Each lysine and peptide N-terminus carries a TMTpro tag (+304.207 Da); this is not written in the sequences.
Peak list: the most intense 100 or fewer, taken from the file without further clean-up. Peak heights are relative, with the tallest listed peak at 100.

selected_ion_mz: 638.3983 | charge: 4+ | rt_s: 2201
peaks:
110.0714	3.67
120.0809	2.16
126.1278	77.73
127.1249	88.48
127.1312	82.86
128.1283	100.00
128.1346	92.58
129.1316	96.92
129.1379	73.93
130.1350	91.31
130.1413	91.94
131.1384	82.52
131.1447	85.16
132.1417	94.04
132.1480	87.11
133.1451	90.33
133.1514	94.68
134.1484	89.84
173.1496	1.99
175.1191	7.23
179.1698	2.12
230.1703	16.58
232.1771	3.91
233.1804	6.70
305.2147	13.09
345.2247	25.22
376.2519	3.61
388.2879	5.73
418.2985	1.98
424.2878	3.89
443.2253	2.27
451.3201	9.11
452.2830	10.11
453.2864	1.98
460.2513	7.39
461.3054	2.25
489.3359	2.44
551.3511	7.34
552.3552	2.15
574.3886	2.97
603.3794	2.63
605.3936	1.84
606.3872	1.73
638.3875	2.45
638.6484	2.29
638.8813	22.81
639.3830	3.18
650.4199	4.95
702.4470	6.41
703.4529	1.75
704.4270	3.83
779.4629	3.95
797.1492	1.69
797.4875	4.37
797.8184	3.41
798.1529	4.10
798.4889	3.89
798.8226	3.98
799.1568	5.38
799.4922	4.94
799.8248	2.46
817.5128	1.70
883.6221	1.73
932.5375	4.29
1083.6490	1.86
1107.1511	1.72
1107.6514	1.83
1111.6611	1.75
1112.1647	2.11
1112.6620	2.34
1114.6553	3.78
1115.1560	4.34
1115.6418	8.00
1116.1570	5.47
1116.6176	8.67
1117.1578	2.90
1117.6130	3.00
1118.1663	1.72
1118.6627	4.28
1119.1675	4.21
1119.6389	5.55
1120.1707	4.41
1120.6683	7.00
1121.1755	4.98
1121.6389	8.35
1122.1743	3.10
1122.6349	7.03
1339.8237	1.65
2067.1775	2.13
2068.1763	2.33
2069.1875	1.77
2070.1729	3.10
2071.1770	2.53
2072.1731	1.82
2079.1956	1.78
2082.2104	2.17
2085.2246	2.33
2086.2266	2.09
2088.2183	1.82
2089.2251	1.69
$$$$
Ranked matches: {"FVVEKAEQQKK": "99%"}
Mods: only the fixed ones | Elemental formula: C92[13C]28H200N20[15N]8O30 | Theoretical neutral mass: 2549.5687 Da | Observed mass: 2549.564 Da
Peak labels: [(120.0809, "immonium F"), (126.1278, "reporter"), (127.1249, "reporter"), (127.1312, "reporter"), (128.1283, "reporter"), (128.1346, "reporter"), (129.1316, "reporter"), (129.1379, "reporter"), (130.1350, "reporter"), (130.1413, "reporter"), (131.1384, "reporter"), (131.1447, "reporter"), (132.1417, "reporter"), (132.1480, "reporter"), (133.1451, "reporter"), (133.1514, "reporter"), (134.1484, "reporter"), (305.2147, "intact tag"), (424.2878, "a(1)"), (451.3201, "y(1)"), (452.2830, "b(1)"), (453.2864, "b(1) 13C"), (551.3511, "b(2)"), (552.3552, "b(2) 13C"), (606.3872, "b(5)^2"), (650.4199, "b(3)"), (779.4629, "b(4)"), (883.6221, "y(2)"), (1339.8237, "y(6)")]

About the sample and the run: The origin of the sample is Homo sapiens. Recorded for this sample: strain: LNCaP; material: nuclear lysate. Proteins were digested with trypsin. Mass spectrometer: Orbitrap Exploris 480. Fragmentation method: HCD.